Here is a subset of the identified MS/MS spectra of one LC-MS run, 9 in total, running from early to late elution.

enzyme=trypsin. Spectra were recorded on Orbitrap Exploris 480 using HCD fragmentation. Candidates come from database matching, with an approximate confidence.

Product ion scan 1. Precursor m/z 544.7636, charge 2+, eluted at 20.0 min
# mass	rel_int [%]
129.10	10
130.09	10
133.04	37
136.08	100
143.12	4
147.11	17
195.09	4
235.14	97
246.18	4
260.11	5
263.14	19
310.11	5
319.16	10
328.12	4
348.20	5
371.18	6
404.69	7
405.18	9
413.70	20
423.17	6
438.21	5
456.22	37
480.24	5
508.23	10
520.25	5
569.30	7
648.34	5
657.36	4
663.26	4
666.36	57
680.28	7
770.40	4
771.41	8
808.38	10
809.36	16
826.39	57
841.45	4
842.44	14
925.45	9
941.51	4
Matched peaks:
ion	m/z
y1	147.11
y3	319.16
y4	456.22
y5	569.30
y6	666.36
y7	826.39
y7(2+)	413.70
y8	925.45
b2	263.14
b3	423.17
y1-H2O	129.10
y1-NH3	130.09
y4-H2O	438.21
y6-H2O	648.34
y7-H2O	808.38
y7-H2O(2+)	404.69
y7-NH3(2+)	405.18
a2	235.14
internal HG	195.09
internal VC(+57.02)	260.11
internal HGD	310.11
internal PIH	348.20
internal C(+57.02)PI	371.18
internal C(+57.02)PIH	508.23
internal PIHGD	520.25
imm C(cam)	133.04
imm Y	136.08
Match: YVC(+57.02)PIHGDK
Certainty: 99%
Formula: C48H73N13O14S
Stretches of unproven order: G7-D8

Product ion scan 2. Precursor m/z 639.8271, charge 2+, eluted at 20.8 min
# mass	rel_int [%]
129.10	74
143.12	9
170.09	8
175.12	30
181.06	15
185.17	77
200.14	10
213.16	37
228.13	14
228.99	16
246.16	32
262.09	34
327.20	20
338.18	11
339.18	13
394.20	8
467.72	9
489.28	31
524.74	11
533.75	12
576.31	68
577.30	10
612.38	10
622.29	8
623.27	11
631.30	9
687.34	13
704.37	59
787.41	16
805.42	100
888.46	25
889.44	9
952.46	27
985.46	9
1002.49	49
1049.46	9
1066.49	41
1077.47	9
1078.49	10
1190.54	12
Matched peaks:
ion	m/z
y1	175.12
y2	246.16
y5	489.28
y6	576.31
y7	704.37
y8	805.42
y9	952.46
y10	1066.49
y10(2+)	533.75
b2	213.16
b3	327.20
y7-NH3	687.34
y8-H2O	787.41
y8-H2O(2+)	394.20
y9-H2O(2+)	467.72
y10-CH4SO	1002.49
a2	185.17
internal LN-CO	200.14
internal LN	228.13
internal NM(+15.99)	262.09
Match: VLNM(+15.99)TQSGSVAR
Certainty: 99%
Formula: C51H91N17O19S
Stretches of unproven order: V1-L2, G8-V10

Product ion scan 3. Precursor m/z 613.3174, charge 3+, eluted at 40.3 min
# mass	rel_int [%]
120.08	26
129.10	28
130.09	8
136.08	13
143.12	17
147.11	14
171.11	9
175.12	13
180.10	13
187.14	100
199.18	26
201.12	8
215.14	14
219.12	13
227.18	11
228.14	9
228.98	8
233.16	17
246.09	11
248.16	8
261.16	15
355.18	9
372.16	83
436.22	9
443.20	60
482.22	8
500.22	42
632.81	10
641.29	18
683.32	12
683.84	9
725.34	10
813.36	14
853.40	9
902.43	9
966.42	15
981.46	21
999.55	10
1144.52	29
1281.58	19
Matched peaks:
ion	m/z
y1	147.11
y2	248.16
y12(2+)	632.81
y13(2+)	683.32
b2	227.18
y1-H2O	129.10
y1-NH3	130.09
a2	199.18
imm Y	136.08
Match: ILM(+15.99)VTSSGGHVYDLTTK
Certainty: 90%
Formula: C80H132N20O27S
Stretches of unproven order: M3-V4, S6-T15
Probable co-eluting peptide: TINMVHYQQTNFMGR [z=3] - y1 175.12, b2 215.14, y6 725.34, y7 853.40, y8 981.46, y9 1144.52, y10 1281.58

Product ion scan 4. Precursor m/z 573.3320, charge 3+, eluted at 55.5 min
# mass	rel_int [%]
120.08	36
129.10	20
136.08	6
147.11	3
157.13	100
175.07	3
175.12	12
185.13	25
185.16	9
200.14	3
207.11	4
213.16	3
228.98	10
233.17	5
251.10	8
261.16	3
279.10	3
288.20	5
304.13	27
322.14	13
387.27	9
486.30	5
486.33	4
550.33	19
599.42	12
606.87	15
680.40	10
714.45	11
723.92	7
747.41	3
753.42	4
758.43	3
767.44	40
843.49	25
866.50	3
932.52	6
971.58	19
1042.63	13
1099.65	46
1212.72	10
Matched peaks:
ion	m/z
y1	175.12
y2	288.20
y3	387.27
y4	486.33
y5	599.42
y6	714.45
y7	843.49
y8	971.58
y8(2+)	486.30
y9	1042.63
y10	1099.65
y10(2+)	550.33
y11	1212.72
y11(2+)	606.87
y12(2+)	680.40
y13(2+)	723.92
y14(2+)	767.44
b2	185.13
b8	747.41
y14-H2O(2+)	758.43
a2	157.13
internal SS	175.07
internal LV-CO	185.16
internal AK	200.14
internal LV	213.16
internal FI-CO	233.17
internal FI	261.16
internal SSF-H2O	304.13
internal SSF	322.14
imm F	120.08
Match: AISSFIGAKEDLVVIR
Certainty: 99%
Formula: C78H132N20O23
Stretches of unproven order: A1-I2

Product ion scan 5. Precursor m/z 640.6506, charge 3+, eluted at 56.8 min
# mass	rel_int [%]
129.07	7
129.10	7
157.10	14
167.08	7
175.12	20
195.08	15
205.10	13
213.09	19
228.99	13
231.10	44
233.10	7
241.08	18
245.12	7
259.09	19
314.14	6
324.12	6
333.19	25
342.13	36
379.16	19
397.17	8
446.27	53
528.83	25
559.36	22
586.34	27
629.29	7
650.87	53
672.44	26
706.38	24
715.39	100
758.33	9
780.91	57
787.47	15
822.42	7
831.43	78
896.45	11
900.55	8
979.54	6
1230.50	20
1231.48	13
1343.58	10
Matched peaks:
ion	m/z
y1	175.12
y3	333.19
y4	446.27
y5	559.36
y6	672.44
y7	787.47
y8	900.55
y9(2+)	528.83
y10(2+)	586.34
y11(2+)	650.87
y12(2+)	715.39
y13(2+)	780.91
y14(2+)	831.43
b2	259.09
y2-NH3	245.12
y12-H2O(2+)	706.38
y14-H2O(2+)	822.42
b2-H2O	241.08
b3-H2O	342.13
b10-H2O	1230.50
b10-NH3	1231.48
b11-H2O	1343.58
a2	231.10
internal TM-CO	205.10
internal TM	233.10
Match: EETMEEDRLDLILASR
Certainty: 99%
Formula: C79H134N22O31S
Stretches of unproven order: A14-S15

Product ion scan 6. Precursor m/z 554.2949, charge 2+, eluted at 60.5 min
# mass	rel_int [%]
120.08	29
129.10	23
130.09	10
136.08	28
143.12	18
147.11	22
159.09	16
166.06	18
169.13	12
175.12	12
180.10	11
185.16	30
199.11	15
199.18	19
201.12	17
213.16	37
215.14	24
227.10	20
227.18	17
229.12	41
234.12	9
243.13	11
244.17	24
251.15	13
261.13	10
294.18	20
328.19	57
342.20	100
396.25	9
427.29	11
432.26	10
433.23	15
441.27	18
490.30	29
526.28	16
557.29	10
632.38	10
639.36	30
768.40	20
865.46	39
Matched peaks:
ion	m/z
y1	175.12
y4	526.28
y5	639.36
y6	768.40
y7	865.46
y7(2+)	433.23
b2	243.13
a2	215.14
imm F	120.08
Match: LEPELFFGR
Certainty: 99%
Formula: C53H78N12O14
Stretches of unproven order: L1-E2, F6-G8

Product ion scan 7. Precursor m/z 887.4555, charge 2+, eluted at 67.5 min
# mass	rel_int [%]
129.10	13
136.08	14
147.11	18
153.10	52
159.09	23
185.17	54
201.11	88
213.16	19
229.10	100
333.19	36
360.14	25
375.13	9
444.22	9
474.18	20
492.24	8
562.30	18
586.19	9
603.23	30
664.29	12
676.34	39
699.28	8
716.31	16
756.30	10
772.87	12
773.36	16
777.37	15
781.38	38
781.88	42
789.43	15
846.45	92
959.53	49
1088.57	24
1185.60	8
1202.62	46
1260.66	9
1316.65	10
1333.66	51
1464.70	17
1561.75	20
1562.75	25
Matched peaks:
ion	m/z
y1	147.11
y2	333.19
y4	562.30
y5	676.34
y6	789.43
y7	846.45
y8	959.53
y9	1088.57
y10	1202.62
y11	1333.66
y12	1464.70
y13	1561.75
y13(2+)	781.38
b2	213.16
y1-H2O	129.10
y3-NH3	444.22
y10-NH3	1185.60
y13-NH3(2+)	772.87
a2	185.17
internal PM-CO	201.11
internal PM	229.10
internal PMM	360.14
internal MNE	375.13
internal PMMN	474.18
internal PMMNE	603.23
internal PMMNEL	716.31
imm W	159.09
y13(2+) isotope	781.88
y13 isotope	1562.75
Match: LVPMMNELGINTQWK
Certainty: 99%
Formula: C79H128N20O22S2
Stretches of unproven order: L1-V2, T12-Q13

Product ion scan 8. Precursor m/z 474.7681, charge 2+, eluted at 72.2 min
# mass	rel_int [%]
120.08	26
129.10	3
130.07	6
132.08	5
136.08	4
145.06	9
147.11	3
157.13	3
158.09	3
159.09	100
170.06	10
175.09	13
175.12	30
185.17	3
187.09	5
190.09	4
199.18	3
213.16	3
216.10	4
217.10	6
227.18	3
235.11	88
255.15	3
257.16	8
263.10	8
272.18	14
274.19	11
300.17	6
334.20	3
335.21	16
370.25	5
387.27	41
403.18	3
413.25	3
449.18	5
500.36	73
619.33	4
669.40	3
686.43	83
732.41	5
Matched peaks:
ion	m/z
y1	175.12
y2	274.19
y3	387.27
y4	500.36
y5	686.43
b2	263.10
b3	449.18
y1-NH3	158.09
y2-NH3	257.16
y3-NH3	370.25
y5-NH3(2+)	335.21
a2	235.11
internal LV-CO	185.17
internal IL-CO	199.18
internal LV	213.16
internal IL	227.18
internal WI-CO	272.18
internal WI	300.17
internal WIL	413.25
imm F	120.08
imm W	159.09
Match: DFWILVR
Certainty: 98%
Formula: C47H69N11O10
Stretches of unproven order: D1-F2

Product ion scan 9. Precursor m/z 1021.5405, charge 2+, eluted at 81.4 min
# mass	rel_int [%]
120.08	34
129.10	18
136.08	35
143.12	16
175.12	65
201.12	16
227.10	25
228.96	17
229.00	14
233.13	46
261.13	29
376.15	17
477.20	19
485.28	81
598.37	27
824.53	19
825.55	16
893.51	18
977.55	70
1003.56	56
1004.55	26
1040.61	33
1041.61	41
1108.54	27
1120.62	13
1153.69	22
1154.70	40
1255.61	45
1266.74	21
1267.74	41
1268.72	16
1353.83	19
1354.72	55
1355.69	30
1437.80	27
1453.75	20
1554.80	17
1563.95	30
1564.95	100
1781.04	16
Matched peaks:
ion	m/z
y1	175.12
y11	1108.54
y12	1255.61
y14	1453.75
y15	1554.80
b10-H2O	1003.56
a2	143.12
imm F	120.08
Match: LGVAFTVVFSGFSAQAVADR
Certainty: 90%
Formula: C94H144N24O27
Stretches of unproven order: L1-F5, S10-D19
Probable co-eluting peptide: M(+15.99)LDTPLSLITDILLPNVR [z=2] - b2 261.13, b3 376.15, b4 477.20, y4 485.28, y5 598.37, y7 824.53, y9 1040.61, y10 1153.69, y14 1563.95